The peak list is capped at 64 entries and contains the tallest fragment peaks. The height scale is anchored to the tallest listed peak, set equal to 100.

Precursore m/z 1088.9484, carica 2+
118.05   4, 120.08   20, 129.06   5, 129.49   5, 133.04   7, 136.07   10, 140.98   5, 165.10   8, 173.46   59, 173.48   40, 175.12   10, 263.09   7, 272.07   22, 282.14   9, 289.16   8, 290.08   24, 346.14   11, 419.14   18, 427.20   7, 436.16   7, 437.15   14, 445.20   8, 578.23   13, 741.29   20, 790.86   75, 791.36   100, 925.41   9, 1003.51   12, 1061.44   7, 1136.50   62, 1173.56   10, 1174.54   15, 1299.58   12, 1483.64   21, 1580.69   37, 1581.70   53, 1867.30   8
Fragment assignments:
175.12,y1 +R
289.16,y2 +N
578.23,y4 +C(cam)E
741.29,y5 +Y
925.41,y7 +AL
1136.50,y9 +PN
1299.58,y10 +Y
1483.64,y12 +PS
1580.69,y13 +P
790.86,y13++
290.08,b2 +EC(cam)
437.15,b3 +F
272.07,b2-H2O
419.14,b3-H2O
282.14,int. PPS
445.20,int. PPSY
120.08,F immonium
133.04,C(cam) immonium
136.07,Y immonium
791.36,y13++ isotope
1581.70,y13 isotope
Matches:
1. EC(cam)FC(cam)PPSYPNALYC(cam)ENR, probability 0.99
Molecular formula: C93H133N25O30S3; Theoretical neutral mass: 2175.8812 Da; Mass error: +0.5 ppm; Intensity explained: 72%; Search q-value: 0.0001; Measured neutral mass: 2175.882 Da; Order not shown by the fragments: E1-C2, P6-S7, P9-N10, A11-L12, C14-E15

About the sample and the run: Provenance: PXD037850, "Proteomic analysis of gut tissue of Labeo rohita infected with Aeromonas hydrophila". Species: Labeo rohita. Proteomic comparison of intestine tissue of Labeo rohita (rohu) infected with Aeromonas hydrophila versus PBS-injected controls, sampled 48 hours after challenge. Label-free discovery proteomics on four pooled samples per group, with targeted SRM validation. Sample details: material: intestine tissue; treatment: vehicle (PBS injection); time: 48 hours post infection. Protein digestion was performed with trypsin. MS/MS on Orbitrap Fusion, fragmentation by HCD.